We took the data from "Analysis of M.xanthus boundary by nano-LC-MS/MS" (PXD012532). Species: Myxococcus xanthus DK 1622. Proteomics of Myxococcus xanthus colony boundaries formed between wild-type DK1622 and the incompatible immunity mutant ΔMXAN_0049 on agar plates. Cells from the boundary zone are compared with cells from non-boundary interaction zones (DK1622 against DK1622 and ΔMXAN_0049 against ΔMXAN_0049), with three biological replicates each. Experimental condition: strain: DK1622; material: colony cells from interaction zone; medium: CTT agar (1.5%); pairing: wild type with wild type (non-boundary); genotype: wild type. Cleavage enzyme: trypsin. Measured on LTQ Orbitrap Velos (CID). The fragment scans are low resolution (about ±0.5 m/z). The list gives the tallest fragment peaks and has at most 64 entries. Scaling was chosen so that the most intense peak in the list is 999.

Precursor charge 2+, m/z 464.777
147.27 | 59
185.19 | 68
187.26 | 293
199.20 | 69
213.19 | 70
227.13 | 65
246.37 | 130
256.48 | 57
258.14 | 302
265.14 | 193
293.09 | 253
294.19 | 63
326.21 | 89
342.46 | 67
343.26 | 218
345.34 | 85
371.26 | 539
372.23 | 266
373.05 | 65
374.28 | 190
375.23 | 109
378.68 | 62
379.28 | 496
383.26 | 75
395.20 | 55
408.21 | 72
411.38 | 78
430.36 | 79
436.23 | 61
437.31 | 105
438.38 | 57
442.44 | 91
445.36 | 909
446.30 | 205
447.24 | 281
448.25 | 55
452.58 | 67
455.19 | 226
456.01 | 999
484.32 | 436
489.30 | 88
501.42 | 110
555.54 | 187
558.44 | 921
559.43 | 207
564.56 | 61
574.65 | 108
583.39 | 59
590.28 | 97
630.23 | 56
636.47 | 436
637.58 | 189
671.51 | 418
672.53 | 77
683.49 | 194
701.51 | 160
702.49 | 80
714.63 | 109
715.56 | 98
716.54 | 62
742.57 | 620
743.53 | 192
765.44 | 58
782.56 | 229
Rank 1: GEALLAQVK 99%
Formula: C41H73N11O13
Share of listed intensity explained: 59%
Taxon: Myxococcus xanthus
Neutral mass: 927.539 Da
Order taken from the database: G1-E2
Labelled peaks: [(147.27, "y1"), (187.26, "b2"), (246.37, "y2"), (258.14, "b3"), (343.26, "a4"), (371.26, "b4"), (374.28, "y3"), (445.36, "y4"), (446.30, "y4 13C"), (456.01, "prec-H2O++"), (484.32, "b5"), (555.54, "b6"), (558.44, "y5"), (559.43, "y5 13C"), (671.51, "y6"), (672.53, "y6 13C"), (683.49, "b7"), (742.57, "y7"), (743.53, "y7 13C"), (765.44, "b8-NH3"), (782.56, "b8")]